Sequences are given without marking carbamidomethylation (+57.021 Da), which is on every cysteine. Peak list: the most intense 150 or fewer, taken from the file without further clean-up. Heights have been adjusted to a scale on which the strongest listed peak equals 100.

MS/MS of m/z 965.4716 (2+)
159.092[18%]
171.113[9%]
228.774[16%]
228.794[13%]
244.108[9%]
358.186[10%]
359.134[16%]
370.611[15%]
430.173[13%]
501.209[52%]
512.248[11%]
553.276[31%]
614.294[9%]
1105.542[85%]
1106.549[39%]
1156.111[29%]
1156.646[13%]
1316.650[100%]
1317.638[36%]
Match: AAGWDIPNPPASMFAWAK
How sure: 0.60
Neutral mass: 1928.929 Da
Marked peaks:
| m/z | ion |
|---|---|
| 159.092 | imm. W |
| 244.108 | int GW |
| 359.134 | int GWD |
| 430.173 | int AGWD |
| 501.209 | b5+ |
| 512.248 | int WDIP |
| 553.276 | y10++ |
| 614.294 | b6+ |
| 1105.542 | y10+ |
| 1106.549 | y10+ 13C |
| 1316.650 | y12+ |

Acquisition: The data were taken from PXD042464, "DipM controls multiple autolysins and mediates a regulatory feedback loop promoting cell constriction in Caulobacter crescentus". Taxonomy: Caulobacter vibrioides. Experimental condition: strain: NA1000 derivative; material: cells; extract: anti-FLAG co-immunoprecipitation after formaldehyde crosslinking. Enzyme used for proteolysis: trypsin. Instrument = Q Exactive Plus; fragmentation = HCD.